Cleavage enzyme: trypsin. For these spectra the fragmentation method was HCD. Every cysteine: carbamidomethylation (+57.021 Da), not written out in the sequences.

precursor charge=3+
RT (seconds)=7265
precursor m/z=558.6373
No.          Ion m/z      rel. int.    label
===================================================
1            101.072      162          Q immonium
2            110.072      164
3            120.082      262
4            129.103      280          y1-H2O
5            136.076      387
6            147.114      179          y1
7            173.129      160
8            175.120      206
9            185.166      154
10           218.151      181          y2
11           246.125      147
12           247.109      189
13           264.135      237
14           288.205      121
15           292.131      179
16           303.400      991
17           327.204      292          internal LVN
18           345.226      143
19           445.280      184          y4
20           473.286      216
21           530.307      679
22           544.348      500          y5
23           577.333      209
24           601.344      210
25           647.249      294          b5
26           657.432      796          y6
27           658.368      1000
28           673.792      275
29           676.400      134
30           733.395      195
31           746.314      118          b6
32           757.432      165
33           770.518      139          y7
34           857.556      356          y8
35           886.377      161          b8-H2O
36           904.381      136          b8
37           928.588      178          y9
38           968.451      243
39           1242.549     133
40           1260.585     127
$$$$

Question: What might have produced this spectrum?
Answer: DKDQCVASILVNIAK, probability 99%

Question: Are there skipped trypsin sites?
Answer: Total missed: 1 (after K2).